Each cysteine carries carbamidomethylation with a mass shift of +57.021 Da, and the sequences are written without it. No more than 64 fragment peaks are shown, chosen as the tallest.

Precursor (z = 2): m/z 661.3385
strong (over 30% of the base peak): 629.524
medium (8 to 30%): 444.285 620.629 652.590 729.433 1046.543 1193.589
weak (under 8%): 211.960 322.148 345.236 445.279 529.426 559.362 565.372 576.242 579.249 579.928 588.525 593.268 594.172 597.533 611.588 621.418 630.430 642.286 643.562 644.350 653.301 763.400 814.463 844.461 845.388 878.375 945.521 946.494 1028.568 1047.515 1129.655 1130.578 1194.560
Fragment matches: y(3) (345.236), y(4) (444.285), y(7) (729.433), y(8) (844.461), y(9) (945.521), y(10) (1046.543), y(11) (1193.589), b(5) (593.268), b(7) (763.400), b(8) (878.375), y(10)-H2O (1028.568), b(5)-NH3 (576.242), b(11)-NH3 (1130.578)
Leading candidate: KM[Oxidation]TTDAVDVVAR 90%
Mods: oxidation on M2
Precursor error: -6.3 ppm
Intensity explained: 28%
Bond coverage: 8 of 11

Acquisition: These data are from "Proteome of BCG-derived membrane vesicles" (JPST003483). The sample under study is from Mycobacterium tuberculosis variant bovis BCG. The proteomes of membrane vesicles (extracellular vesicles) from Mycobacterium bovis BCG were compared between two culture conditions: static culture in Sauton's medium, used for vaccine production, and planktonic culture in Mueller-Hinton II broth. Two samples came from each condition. Experimental condition: strain: BCG; material: membrane vesicles; extract: SDS-PAGE in-gel tryptic digest. The proteins had been digested by trypsin. Source instrument: LTQ Orbitrap Velos Pro.